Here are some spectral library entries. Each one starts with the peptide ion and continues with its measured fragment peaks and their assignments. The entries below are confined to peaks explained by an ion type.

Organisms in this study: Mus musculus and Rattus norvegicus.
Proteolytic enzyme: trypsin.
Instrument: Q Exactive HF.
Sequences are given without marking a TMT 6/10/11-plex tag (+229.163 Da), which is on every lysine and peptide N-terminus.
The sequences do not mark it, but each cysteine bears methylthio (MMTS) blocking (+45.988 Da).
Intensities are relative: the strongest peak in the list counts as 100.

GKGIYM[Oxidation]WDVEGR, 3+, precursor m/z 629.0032
• 112.086 → 2 = Imm-R-17
• 136.075 → 5 = Imm-Y
• 158.092 → 7 = y1-17
• 159.091 → 5 = Imm-W
• 175.118 → 5 = y1
• 215.113 → 5 = y2-17
• 230.169 → 19 = cleaved tag
• 232.139 → 18 = y2
• 322.726 → 2 = b2^2
• 351.236 → 2 = b3^2
• 361.181 → 2 = y3
• 407.779 → 6 = b4^2
• 460.248 → 12 = y4
• 489.310 → 9 = b5^2
• 562.831 → 4 = b6^2
• 607.670 → 100 = p-64^3
• 623.001 → 4 = p-18^3
• 713.379 → 6 = b8^2
• 761.353 → 2 = y6
Confidence: 99%

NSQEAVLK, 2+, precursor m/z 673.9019
• 230.169 → 100 = cleaved tag
• 316.216 → 3 = a1
• 344.210 → 20 = b1
• 376.273 → 29 = y1
• 403.247 → 8 = a2
• 431.242 → 9 = b2
• 489.356 → 19 = y2
• 531.306 → 4 = a3
• 559.300 → 14 = b3
• 588.428 → 3 = y3
• 659.460 → 7 = y4
• 660.347 → 9 = a4
• 664.893 → 4 = p-18^2
• 665.388 → 23 = p-17^2
• 671.316 → 3 = b4-17
• 688.338 → 17 = b4
• 759.378 → 14 = b5
• 788.501 → 4 = y5
• 858.444 → 16 = b6
• 971.530 → 9 = b7
Confidence: 99%

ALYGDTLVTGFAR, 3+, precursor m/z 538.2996
• 112.087 → 5 = Imm-R-17
• 120.080 → 57 = Imm-F
• 136.075 → 24 = Imm-Y
• 158.092 → 16 = y1-17
• 159.076 → 5 = TG internal
• 173.128 → 4 = VT-28 internal
• 175.118 → 30 = y1
• 177.101 → 12 = GF-28 internal
• 183.112 → 4 = VT-18 internal
• 191.117 → 6 = FA-28 internal
• 201.122 → 7 = VT internal
• 205.096 → 9 = GF internal
• 219.112 → 3 = FA internal
• 229.128 → 18 = y2-17
• 230.169 → 48 = cleaved tag
• 246.154 → 8 = y2
• 273.211 → 23 = a1
• 276.133 → 4 = GFA internal
• 301.206 → 62 = b1
• 306.143 → 11 = TGF internal
• 336.116 → 3 = YGD internal
• 376.197 → 7 = y3-17
• 386.294 → 15 = a2
• 393.222 → 8 = y3
• 414.289 → 58 = b2
• 433.217 → 4 = y4-17
• 450.243 → 50 = y4
• 534.263 → 6 = y5-17
• 549.355 → 7 = a3
• 551.291 → 100 = y5
• 577.352 → 28 = b3
• 632.348 → 6 = y6-18
• 634.373 → 23 = b4
• 650.359 → 73 = y6
• 749.400 → 90 = b5
• 763.443 → 13 = y7
• 822.452 → 8 = a6
• 832.436 → 38 = b6-18
• 850.446 → 61 = b6
• 935.538 → 4 = a7
• 945.518 → 7 = b7-18
• 963.531 → 21 = b7
Confidence: 99%